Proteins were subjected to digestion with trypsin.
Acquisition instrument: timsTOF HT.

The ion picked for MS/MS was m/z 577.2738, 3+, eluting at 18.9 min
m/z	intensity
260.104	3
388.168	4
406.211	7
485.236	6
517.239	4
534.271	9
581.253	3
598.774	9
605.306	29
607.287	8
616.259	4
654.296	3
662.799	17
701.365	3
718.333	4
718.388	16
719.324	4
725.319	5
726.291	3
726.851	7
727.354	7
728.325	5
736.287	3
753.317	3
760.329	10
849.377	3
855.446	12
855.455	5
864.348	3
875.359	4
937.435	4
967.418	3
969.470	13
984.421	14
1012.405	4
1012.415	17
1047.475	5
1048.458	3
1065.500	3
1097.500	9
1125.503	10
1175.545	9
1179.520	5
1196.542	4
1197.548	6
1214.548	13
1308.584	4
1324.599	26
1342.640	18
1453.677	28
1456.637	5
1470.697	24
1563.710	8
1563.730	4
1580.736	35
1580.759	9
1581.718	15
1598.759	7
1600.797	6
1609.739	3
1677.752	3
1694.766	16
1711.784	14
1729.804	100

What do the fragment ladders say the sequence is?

The 3+ precursor at m/z 577.2738 corresponds to a neutral mass of 1728.800 Da.

Reading the y ions from the C-terminus, with water plus a proton (19.018) as the start:
y? 406.211: +387.193 = residues not identified by this step
y? 534.271: +128.060 = Q
y? 605.306: +71.035 = A
y? 718.388: +113.082 = L/I
y? 855.446: +137.058 = H
y? 1214.548: +359.102 = residues not identified by this step
y? 1342.640: +128.092 = K
y? 1470.697: +128.057 = Q
y? 1598.759: +128.062 = Q
Spacing between the final y ion and MH+: 131.05 = M

Beginning at a proton (1.007), read the b ions from the N-terminus:
b2 260.104: +259.097 = a gap, perhaps C(+57.02) + V, or M + Q
b3 388.168: +128.064 = Q
b? 760.329: +372.161 = tentatively W + W
b? 875.359: +115.030 = D
b? 1012.415: +137.056 = H
b? 1125.503: +113.088 = L/I
b? 1196.542: +71.039 = A
b? 1324.599: +128.057 = Q
Subtracting water and the last b ion from MH+: 387.20 = residues not identified by this step

The complement of y 1214.548 lies 244.06 from b 760.329: a gap, perhaps D + E

From these steps alone: MQQK<gap 244.06>DHLAQ<gap 387.193>. L stands for leucine or isoleucine, which have the same mass.

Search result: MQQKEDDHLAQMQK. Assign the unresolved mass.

244.06: ED, 244.070 by calculation
387.193: MQK, 387.194 by calculation
Total: 1728.792 Da calculated, 1728.800 Da from the precursor.

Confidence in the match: 99%
Fragment annotation: {"b2": 260.104, "b3": 388.168, "y3": 406.211, "y4-NH3": 517.239, "y4": 534.271, "b10^2": 598.774, "y5": 605.306, "b11-NH3^2": 654.296, "b11^2": 662.799, "y6-NH3": 701.365, "y6": 718.388, "b12-H2O^2": 719.324, "y12-H2O^2": 726.851, "y12-NH3^2": 727.354, "b12^2": 728.325, "b6": 760.329, "y7": 855.446, "b7": 875.359, "a8": 984.421, "b8": 1012.415, "a9": 1097.500, "b9": 1125.503, "b10-NH3": 1179.520, "b10": 1196.542, "y10": 1214.548, "b11": 1324.599, "y11": 1342.640, "y12-NH3": 1453.677, "y12": 1470.697, "y13-H2O": 1580.759, "y13-NH3": 1581.718, "y13": 1598.759, "prec": 1729.804}